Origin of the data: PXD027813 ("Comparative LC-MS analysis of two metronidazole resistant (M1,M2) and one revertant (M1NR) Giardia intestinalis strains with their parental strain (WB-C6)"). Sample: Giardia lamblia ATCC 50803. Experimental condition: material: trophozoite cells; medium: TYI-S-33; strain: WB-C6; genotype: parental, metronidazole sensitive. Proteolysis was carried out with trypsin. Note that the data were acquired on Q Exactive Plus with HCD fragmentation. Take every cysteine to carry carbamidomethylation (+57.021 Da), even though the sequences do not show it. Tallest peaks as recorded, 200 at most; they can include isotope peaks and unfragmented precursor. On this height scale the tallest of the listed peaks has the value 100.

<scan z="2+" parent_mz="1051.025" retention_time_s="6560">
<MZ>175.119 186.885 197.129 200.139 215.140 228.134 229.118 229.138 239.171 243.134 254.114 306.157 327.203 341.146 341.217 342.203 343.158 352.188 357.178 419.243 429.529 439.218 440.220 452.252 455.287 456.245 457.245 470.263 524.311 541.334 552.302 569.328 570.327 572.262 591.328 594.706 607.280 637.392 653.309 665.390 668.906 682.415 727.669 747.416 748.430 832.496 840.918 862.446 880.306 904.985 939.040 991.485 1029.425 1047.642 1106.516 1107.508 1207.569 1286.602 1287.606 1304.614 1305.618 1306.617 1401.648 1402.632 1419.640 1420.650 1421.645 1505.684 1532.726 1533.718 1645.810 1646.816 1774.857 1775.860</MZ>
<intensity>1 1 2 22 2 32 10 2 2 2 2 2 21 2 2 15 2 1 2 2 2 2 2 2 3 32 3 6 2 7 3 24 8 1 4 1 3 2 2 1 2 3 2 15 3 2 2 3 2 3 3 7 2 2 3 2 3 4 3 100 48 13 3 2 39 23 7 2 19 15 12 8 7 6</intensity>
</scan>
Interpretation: NIVELLDPTDEDGVTALMR - moderate; else NIVEILDPTDEDGVTALMR - very weak
The sequence fits with Ile and with Leu.
Peak identities under the best match:
175.119 → y1+
200.139 → a2+
215.140 → int EL-CO
228.134 → b2+
229.118 → int VE
229.138 → b2+ iso1
243.134 → int EL
306.157 → y2+
327.203 → b3+
342.203 → int IVE
419.243 → y3+
439.218 → b4-NH3+
455.287 → int IVEL
456.245 → b4+
457.245 → b4+ iso1
541.334 → a5+
552.302 → b5-NH3+
569.328 → b5+
570.327 → b5+ iso1
591.328 → y5+
665.390 → b6-NH3+
682.415 → b6+
747.416 → y7+
862.446 → y8+
991.485 → y9+
1106.516 → y10+
1207.569 → y11+
1286.602 → y12-H2O+
1287.606 → y12-H2O+ iso1
1304.614 → y12+
1305.618 → y12+ iso1
1306.617 → y12+ iso2
1402.632 → y13-NH3+
1419.640 → y13+
1420.650 → y13+ iso1
1421.645 → y13+ iso2
1532.726 → y14+
1533.718 → y14+ iso1
1645.810 → y15+
1646.816 → y15+ iso1
1774.857 → y16+
1775.860 → y16+ iso1